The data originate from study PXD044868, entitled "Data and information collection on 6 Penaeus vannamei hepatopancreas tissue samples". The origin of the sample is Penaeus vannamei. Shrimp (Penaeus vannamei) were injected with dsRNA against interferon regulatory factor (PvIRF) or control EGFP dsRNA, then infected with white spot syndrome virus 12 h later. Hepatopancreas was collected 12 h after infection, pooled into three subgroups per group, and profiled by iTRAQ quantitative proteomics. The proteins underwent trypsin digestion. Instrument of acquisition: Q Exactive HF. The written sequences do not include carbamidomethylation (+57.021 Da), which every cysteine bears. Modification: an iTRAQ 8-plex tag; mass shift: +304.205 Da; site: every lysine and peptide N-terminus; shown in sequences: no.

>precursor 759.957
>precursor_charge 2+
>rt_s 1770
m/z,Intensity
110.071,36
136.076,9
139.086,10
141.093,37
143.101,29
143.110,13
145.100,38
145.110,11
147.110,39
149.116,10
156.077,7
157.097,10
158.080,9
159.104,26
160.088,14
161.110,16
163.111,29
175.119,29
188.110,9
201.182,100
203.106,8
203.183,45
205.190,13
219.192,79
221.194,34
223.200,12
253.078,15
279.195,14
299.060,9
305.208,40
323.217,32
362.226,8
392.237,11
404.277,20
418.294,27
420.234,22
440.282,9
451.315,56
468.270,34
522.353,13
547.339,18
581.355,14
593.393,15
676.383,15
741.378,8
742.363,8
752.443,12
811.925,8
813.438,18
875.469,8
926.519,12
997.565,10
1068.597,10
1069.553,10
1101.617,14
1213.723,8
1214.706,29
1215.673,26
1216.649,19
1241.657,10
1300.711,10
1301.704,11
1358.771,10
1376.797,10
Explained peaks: {"451.315": "y(1)", "110.071": "imm H", "418.294": "b(1)", "547.339": "b(2)", "813.438": "b(4)", "593.393": "y(3)", "676.383": "b(3)", "1101.617": "y(7)", "522.353": "y(2)", "926.519": "b(5)", "997.565": "b(6)", "1068.597": "b(7)"}
Rank 1: LEEHLAAK
Chance of being right: 99%
Modified residues: only the fixed ones
Matched intensity: 19%
Backbone bonds with an ion: 7 of 7
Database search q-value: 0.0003
Protein: Ubiquinone biosynthesis protein (C7M84_006726, A0A3R7QQM9)
Protein positions: 124-131
Species: Penaeus vannamei
Precursor neutral mass: 1517.899 Da